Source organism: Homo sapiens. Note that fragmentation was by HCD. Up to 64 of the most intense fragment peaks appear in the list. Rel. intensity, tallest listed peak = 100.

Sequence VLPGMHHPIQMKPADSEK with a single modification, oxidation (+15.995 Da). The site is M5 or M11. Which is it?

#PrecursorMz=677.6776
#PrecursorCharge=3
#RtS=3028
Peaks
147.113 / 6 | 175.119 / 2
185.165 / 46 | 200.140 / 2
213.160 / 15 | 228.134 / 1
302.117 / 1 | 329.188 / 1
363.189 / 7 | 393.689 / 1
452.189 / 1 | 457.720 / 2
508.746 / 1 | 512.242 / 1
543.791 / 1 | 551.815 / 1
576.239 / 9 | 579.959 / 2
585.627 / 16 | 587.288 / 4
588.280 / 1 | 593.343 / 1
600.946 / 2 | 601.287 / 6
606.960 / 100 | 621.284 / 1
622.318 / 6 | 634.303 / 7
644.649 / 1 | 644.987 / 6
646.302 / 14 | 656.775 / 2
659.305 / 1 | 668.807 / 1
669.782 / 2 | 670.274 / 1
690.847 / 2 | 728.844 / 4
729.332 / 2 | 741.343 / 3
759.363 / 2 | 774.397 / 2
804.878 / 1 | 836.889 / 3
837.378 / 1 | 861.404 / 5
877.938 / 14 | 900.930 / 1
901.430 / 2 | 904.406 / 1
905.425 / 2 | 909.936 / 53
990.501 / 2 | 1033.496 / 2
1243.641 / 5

Ion(s) y11^2 at 622.318, y12^2 at 690.847 and y11 at 1243.641: match for M5, no match for M11. Site assignment: M5 (VLPGM[+15.9949]HHPIQMKPADSEK).

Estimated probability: 0.99
Identified fragments: 147.113 y1, 185.165 a2, 213.160 b2, 302.117 internal PGM[+15.9949], 363.189 y3, 508.746 y9-NH3^2, 606.960 y16^3, 622.318 y11^2, 644.649 y17^3, 646.302 y6, 690.847 y12^2, 774.397 y7, 861.404 y15^2, 877.938 y16-CH4SO^2, 900.930 y16-H2O^2, 901.430 y16-NH3^2, 905.425 y8, 909.936 y16^2, 1033.496 y9, 1243.641 y11